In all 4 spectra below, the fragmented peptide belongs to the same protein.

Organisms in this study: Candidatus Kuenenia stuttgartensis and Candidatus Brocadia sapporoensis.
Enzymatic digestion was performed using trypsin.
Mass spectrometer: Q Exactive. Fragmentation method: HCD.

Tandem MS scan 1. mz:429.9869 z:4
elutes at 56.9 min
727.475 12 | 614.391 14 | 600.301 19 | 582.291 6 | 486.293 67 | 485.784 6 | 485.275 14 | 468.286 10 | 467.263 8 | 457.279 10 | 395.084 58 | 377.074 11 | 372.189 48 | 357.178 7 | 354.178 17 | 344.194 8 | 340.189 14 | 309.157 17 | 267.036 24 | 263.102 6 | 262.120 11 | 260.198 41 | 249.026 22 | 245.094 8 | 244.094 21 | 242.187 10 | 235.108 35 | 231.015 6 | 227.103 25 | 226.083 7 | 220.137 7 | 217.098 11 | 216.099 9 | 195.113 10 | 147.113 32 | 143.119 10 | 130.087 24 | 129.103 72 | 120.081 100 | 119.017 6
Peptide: KGGEIDFNELKPEIK - 0.99
Marked peaks:
120.081 imm(F)
129.103 y1-H2O+
486.293 y4+
372.189 b4+
260.198 y2+
235.108 int. DF-CO
147.113 y1+
227.103 int. PE
130.087 y1-NH3+
244.094 int. NE
600.301 b6+
354.178 b4-H2O+
614.391 y5+
340.189 int. PEI
485.275 b5+
727.475 y6+
262.120 int. FN
457.279 a5+
242.187 y2-H2O+
468.286 y4-H2O+
216.099 int. NE-CO
467.263 b5-H2O+
344.194 a4+
226.083 int. NE-H2O
357.178 int. NEL
263.102 int. DF
582.291 b6-H2O+
485.784 y8++

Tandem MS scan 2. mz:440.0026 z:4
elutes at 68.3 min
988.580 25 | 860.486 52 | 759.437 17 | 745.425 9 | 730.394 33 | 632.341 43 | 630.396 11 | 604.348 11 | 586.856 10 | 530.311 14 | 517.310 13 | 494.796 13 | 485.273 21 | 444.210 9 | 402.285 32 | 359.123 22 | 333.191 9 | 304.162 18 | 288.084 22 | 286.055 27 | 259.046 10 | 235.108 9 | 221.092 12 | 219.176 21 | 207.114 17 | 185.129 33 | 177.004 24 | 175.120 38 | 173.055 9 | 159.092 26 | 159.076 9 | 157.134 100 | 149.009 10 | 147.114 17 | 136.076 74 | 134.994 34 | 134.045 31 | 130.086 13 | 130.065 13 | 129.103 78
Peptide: IAIGDDALKTELDKVR - 0.99
Marked peaks:
157.134 a2+
860.486 y7+
175.120 y1+
730.394 y13++
185.129 b2+
402.285 y3+
988.580 y8+
288.084 int. GDD
359.123 int. GDDA
759.437 y6+
517.310 y4+
494.796 y8++
630.396 y5+
586.856 y10++

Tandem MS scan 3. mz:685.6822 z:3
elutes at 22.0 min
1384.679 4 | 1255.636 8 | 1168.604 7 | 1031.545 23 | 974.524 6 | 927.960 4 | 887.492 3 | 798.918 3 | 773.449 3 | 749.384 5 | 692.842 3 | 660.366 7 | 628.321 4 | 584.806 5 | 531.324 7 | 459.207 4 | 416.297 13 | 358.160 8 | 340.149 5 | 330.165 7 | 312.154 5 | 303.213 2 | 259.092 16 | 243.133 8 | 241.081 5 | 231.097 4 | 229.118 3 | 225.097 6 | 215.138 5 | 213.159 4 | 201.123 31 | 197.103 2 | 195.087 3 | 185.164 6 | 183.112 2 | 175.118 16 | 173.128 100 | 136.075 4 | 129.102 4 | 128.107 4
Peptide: SLEEVLESHGSNIEDLKR - 0.99
Marked peaks:
173.128 a2+
201.123 b2+
1031.545 y9+
175.118 y1+
259.092 int. EE
416.297 y3+
1255.636 y11+
243.133 int. LE
358.160 int. EEV
330.165 b3+
1168.604 y10+
660.366 y5+
531.324 y4+
185.164 int. VL-CO
974.524 y8+
225.097 int. SH
749.384 y13++
584.806 y10++
340.149 int. EEV-H2O
241.081 int. EE-H2O
312.154 b3-H2O+
215.138 int. LE-CO
459.207 b4+
628.321 y11++
1384.679 y12+
213.159 int. VL
231.097 int. EE-CO
927.960 y16++
887.492 y7+
798.918 y14++
229.118 int. EV
195.087 int. HG
692.842 y12++
773.449 y6+
303.213 y2+
183.112 b2-H2O+
197.103 int. SH-CO

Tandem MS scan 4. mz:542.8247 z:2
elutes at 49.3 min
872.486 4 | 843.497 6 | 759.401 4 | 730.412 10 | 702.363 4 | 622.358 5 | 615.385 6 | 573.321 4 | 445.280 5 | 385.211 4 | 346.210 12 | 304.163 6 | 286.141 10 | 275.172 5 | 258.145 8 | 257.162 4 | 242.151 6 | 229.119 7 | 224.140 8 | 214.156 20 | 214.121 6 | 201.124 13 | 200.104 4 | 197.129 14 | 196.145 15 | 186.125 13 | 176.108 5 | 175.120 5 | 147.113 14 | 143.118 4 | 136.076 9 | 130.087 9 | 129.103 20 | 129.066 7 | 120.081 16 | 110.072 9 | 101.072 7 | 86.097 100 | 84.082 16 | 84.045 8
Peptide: QIIDGLVAQK - 0.99
Marked peaks:
86.097 imm(L/I)
214.156 a2+
129.103 y1-H2O+
84.082 imm(K-NH3)
147.113 y1+
201.124 int. ID-CO
346.210 y3+
286.141 int. IDG
730.412 y7+
130.087 y1-NH3+
84.045 imm(Q-NH3)
258.145 y2-NH3+
224.140 b2-H2O+
101.072 a1+
229.119 int. ID
615.385 y6+
843.497 y8+
242.151 b2+
275.172 y2+
622.358 b6-H2O+
445.280 y4+
257.162 y2-H2O+
200.104 int. AQ
385.211 int. DGLV

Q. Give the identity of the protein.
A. peptidylprolyl isomerase (surA, Q1PW67, Kuenenia stuttgartiensis).

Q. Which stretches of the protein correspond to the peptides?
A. QIIDGLVAQK (90-99), IAIGDDALKTELDKVR (110-125), SLEEVLESHGSNIEDLKR (138-155), KGGEIDFNELKPEIK (295-309).

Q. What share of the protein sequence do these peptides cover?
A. They cover 18% of the protein, 59 of its 333 residues.